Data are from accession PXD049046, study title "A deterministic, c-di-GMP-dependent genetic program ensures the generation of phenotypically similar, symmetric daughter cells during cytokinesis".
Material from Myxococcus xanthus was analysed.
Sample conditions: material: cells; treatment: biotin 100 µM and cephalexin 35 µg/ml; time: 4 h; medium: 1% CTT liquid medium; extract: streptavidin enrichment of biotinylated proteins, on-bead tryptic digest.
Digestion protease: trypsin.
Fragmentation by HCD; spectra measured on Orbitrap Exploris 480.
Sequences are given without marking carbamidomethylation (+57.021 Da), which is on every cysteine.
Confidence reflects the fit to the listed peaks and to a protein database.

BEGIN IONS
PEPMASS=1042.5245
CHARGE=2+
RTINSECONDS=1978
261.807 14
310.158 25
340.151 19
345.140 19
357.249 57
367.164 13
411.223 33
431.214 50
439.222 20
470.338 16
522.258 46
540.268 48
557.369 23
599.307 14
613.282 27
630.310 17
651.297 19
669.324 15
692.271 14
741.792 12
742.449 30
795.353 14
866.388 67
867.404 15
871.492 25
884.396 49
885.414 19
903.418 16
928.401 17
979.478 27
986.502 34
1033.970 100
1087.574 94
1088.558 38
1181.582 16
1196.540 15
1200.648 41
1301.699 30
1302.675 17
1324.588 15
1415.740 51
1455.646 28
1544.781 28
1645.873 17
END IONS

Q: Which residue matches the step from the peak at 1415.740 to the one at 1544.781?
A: The gap comes to 129.041. The residue that fits is glutamate (E), residue mass 129.043.

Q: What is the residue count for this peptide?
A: The peptide has 19 residues.

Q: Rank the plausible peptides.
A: [-17.0265]-QLDVTENTLTDEGQSLLPK
Estimated confidence: confident, 99%

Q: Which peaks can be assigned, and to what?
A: 1087.574 is y10, 866.388 is b8-H2O, 357.249 is y3, 1415.740 is y13, 431.214 is TLTD internal, 884.396 is b8, 540.268 is b5, 522.258 is b5-H2O, 1200.648 is y11, 411.223 is a4, 742.449 is y7, 1301.699 is y12, 1544.781 is y14, 979.478 is b9-H2O, 871.492 is y8, 557.369 is y5, 439.222 is b4, 651.297 is b6-H2O, 340.151 is b3, 345.140 is TEN internal, 470.338 is y4, 1324.588 is b12-H2O, 1196.540 is b11-NH3

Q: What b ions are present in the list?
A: b3, b4, b5 and b8.

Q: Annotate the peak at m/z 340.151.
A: m/z 340.151 is labelled b3, which refers to the first 3 residues (QLD), charge 1+.

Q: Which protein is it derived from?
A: Molybdenum metabolism regulator (BHS09_13955, A0AAE6FZN0), residues 409 to 427 (shared; other genes: 1).